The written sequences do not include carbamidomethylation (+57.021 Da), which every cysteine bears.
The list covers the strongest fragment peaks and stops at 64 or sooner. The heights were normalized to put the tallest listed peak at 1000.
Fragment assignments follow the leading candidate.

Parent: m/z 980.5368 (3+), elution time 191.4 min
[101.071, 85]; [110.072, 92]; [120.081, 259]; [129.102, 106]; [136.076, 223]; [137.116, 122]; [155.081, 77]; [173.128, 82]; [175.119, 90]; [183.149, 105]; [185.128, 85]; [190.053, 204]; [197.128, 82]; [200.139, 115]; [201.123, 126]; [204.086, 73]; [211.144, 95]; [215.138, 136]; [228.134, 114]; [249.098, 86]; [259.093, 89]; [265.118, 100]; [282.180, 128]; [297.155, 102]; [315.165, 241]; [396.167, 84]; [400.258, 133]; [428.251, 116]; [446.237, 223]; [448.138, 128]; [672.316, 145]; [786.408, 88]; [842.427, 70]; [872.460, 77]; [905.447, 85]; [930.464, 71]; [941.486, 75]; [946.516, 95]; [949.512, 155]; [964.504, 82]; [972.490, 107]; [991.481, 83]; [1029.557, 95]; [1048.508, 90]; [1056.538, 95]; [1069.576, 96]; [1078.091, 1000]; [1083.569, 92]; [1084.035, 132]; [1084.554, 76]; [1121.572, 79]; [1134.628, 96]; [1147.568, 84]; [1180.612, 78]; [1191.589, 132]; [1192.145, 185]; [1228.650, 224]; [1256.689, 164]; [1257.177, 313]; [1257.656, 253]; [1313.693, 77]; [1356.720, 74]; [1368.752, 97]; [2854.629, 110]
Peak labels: imm. Y 136.076; a2 173.128; y1 175.119; b2 201.123; b3-H2O 297.155; b3 315.165; a4 400.258; b4 428.251; y4 446.237; b6 672.316; y9 905.447; y19 2+ 1029.557; y20-NH3 2+ 1069.576; y20 2+ 1078.091; y21 2+ 1134.628; y22 2+ 1192.145; y12 1228.650; y23 2+ 1256.689; b12 1356.720
Sequence: ISNIEDLPPLYTLNKPLLSGISN[Deamidated]AEAR
Reliability: 90%
PTMs: deamidation on N23; Error: +8.0 ppm; Bond coverage: 12 of 26; Neutral mass: 2938.589 Da; Order not shown by the fragments: I1-S2, P9-T12, L13-K15, P16-L18, S19-N23, A24-A26

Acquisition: The origin of the sample is Homo sapiens. Recorded for this sample: material: prostate tissue (FFPE radical prostatectomy); extract: whole cell protein extract, SAX fractionated; method: Super-SILAC spike-in reference, Q Exactive. The digest was prepared with trypsin. Note that fragmentation was by HCD.